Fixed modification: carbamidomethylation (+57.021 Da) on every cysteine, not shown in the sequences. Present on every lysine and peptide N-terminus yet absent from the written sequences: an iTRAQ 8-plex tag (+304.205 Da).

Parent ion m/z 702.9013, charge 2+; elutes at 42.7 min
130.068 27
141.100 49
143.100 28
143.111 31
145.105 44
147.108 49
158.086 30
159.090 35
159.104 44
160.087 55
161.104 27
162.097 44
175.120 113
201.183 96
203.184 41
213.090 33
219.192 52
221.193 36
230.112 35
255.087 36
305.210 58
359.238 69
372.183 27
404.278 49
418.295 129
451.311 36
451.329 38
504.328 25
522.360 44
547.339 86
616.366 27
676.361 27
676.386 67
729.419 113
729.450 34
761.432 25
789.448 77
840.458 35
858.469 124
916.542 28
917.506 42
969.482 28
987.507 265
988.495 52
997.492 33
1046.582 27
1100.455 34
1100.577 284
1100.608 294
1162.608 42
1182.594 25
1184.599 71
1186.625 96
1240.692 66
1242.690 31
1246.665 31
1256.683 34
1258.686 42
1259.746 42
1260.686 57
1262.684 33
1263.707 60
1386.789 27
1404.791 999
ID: IEELQEALR
Assignment confidence: 0.98
Chemical formula: C54[13C]7H105N16[15N]O20; Monoisotopic mass: 1403.7927 Da; Share of listed intensity explained: 51%; Cleavages seen: 5 of 8; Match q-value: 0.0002; From protein: Protein Hook homolog 3 (Hook3, Q8BUK6); Species: Mus musculus; Order taken from the database: L4-E6, A7-L8
Ions assigned:
1404.791,parent
1100.577,b7-NH3
987.507,y8
418.295,b1
858.469,y7
729.419,y6
175.120,y1
547.339,b2
359.238,y3
676.386,b3
305.210,tag ion
840.458,y7-H2O
969.482,y8-H2O
1046.582,b6

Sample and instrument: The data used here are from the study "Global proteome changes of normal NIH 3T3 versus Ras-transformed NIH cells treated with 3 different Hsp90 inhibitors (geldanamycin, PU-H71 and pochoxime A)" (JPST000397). The sample was sourced from Mus musculus. An isogenic pair of normal and Ras-transformed NIH-3T3 mouse fibroblasts was used to test how three chemically different Hsp90 inhibitors (geldanamycin, PU-H71, pochoxime A) change the proteome, and whether transformed cells are more sensitive. Cells were treated at IC25 doses or with DMSO for 24 h, and the eight conditions were multiplexed with iTRAQ 8-plex in three biological experiments, each fractionated before LC-MS/MS. The enzyme used for digestion was trypsin. The mass spectrometer was TripleTOF 5600.